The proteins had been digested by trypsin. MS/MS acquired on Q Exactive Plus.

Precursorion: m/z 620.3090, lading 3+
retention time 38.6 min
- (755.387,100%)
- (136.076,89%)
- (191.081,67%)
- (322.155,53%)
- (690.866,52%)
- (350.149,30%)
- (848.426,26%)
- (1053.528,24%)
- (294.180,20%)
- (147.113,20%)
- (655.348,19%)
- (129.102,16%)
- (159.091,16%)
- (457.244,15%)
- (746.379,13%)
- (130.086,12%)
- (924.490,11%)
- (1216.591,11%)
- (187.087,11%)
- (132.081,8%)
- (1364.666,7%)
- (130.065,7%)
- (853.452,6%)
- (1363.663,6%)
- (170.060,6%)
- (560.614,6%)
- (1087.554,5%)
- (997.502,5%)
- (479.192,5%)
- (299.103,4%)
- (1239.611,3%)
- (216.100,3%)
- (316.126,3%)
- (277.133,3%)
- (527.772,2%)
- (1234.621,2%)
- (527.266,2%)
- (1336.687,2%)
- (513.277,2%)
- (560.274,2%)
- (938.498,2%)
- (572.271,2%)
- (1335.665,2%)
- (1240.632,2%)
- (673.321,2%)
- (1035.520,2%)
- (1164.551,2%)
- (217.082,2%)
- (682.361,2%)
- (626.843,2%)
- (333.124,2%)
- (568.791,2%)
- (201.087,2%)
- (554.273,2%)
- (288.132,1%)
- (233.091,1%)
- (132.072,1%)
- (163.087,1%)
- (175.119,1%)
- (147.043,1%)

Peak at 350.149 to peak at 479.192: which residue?
gap=129.043; residue=glutamate (E); residue mass=129.043

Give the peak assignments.
755.387 is y13²⁺, 136.076 is immonium Y, 322.155 is a2, 690.866 is y12²⁺, 350.149 is b2, 848.426 is y14²⁺, 294.180 is y2, 147.113 is y1, 655.348 is y11²⁺, 129.102 is y1-H2O, 159.091 is immonium W, 457.244 is y3, 746.379 is y13-H2O²⁺, 130.086 is y1-NH3, 997.502 is y8, 479.192 is b3, 316.126 is int(WE), 572.271 is y4, 673.321 is y5, 217.082 is int(TD), 626.843 is y10²⁺, 568.791 is y9-NH3²⁺, 201.087 is int(EA), 288.132 is int(WE-CO)

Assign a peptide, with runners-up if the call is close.
YWEAGVRPQVTDYFK
Confidence: almost certain

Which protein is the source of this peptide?
GST N-terminal domain-containing protein (NEZAVI_LOCUS8338, A0A9P0HAN4), residues 267 to 281.

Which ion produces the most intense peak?
The ion y13²⁺ accounts for m/z 755.387: the last 13 residues (EAGVRPQVTDYFK), charge 2+.

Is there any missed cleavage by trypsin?
No, none.